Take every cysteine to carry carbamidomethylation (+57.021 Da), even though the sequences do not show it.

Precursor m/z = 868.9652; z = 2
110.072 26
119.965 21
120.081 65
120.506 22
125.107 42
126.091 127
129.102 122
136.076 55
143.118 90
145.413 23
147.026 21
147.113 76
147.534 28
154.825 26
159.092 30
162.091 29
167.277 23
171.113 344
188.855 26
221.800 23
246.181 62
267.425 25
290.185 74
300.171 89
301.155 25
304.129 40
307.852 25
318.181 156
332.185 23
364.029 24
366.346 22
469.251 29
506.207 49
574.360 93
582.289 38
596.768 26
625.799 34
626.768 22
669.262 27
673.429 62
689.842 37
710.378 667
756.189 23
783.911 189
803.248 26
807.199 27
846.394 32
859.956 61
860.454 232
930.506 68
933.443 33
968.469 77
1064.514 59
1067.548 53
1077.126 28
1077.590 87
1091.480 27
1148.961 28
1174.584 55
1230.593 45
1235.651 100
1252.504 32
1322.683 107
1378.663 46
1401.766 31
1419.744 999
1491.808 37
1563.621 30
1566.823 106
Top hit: [+42.0106]-KFPSGTFEQVSQLVK (99%)
Modified residues: acetylation on the N-terminus; Molecular formula: C80H125N19O24; Monoisotopic mass: 1735.9145 Da; Explained intensity: 73%; Backbone bonds with an ion: 11 of 14; Protein match: Vitamin D-binding protein (GC, P02774); Protein positions: 51-65; Neutral mass: 1735.916 Da; Residues the ladder does not order: G5-T6, F7-Q9
What each peak is:
* 120.081 = imm F
* 129.102 = y(1)-H2O
* 143.118 = a(1)
* 147.113 = y(1)
* 171.113 = b(1)
* 246.181 = y(2)
* 290.185 = a(2)
* 300.171 = b(2)-H2O
* 301.155 = b(2)-NH3
* 318.181 = b(2)
* 574.360 = y(5)
* 582.289 = b(10)(2+)
* 625.799 = b(11)(2+)
* 673.429 = y(6)
* 689.842 = b(12)(2+)
* 710.378 = y(13)(2+)
* 783.911 = y(14)(2+)
* 859.956 = p-H2O(2+)
* 860.454 = p-NH3(2+)
* 1064.514 = b(9)
* 1077.590 = y(9)
* 1235.651 = y(11)
* 1322.683 = y(12)
* 1378.663 = b(12)
* 1419.744 = y(13)
* 1566.823 = y(14)

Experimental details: The sample analysed here came from Homo sapiens. The digest was prepared with trypsin. Precursor fragmentation: HCD.